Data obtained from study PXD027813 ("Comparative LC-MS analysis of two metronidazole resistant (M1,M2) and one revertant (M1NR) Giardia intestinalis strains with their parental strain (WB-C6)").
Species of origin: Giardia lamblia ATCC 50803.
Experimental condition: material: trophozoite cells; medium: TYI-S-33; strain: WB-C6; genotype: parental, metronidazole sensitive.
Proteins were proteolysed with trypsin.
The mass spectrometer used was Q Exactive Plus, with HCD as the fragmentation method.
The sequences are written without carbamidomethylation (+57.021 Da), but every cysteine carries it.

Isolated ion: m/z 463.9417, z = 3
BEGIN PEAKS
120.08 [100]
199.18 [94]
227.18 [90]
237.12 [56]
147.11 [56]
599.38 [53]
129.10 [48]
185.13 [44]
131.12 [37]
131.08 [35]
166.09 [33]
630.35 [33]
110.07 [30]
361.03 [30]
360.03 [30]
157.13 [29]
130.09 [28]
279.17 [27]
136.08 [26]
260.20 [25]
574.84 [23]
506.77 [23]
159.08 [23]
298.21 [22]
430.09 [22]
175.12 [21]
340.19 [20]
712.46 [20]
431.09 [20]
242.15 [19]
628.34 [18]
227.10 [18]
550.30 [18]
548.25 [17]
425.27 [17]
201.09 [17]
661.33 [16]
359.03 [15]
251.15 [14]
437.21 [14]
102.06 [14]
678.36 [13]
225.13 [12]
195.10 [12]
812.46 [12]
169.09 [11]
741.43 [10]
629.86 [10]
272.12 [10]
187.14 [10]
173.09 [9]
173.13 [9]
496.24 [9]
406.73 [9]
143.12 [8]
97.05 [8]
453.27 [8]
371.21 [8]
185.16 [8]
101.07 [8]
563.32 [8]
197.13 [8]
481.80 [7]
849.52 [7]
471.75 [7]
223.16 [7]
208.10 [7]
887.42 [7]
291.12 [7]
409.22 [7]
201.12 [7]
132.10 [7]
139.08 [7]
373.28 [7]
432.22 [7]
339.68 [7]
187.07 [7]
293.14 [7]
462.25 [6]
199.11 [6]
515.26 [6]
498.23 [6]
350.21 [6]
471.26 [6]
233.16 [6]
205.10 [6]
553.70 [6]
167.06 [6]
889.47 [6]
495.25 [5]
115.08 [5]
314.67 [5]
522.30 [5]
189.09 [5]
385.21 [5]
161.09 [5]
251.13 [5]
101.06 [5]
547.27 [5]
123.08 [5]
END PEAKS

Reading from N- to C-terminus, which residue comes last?
Lysine [K].

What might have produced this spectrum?
LQGELHIPEIIK 0.99

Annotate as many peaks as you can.
y1+ = 147.11, y5+ = 599.38, y1-H2O+ = 129.10, y11-NH3++ = 630.35, imm H = 110.07, y1-NH3+ = 130.09, y2+ = 260.20, y10++ = 574.84, internal-IPE = 340.19, y6+ = 712.46, b2+ = 242.15, y7++ = 425.27, b6-NH3+ = 661.33, internal-GELH = 437.21, imm E = 102.06, b6+ = 678.36, b2-NH3+ = 225.13, y11-H2O++ = 629.86, y3++ = 187.14, internal-IPEI = 453.27, imm Q = 101.07, y8++ = 481.80, y7+ = 849.52, y3+ = 373.28, b6++ = 339.68

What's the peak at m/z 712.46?
What appears at m/z 712.46 is y6+, namely the last 6 residues (IPEIIK), charge 1+.

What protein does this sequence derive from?
Serine/threonine-protein phosphatase 2A 55 kDa regulatory subunit B (GL50803_004079, A8BD05, Giardia intestinalis), residues 145 to 156.

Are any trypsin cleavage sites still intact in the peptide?
The peptide contains none.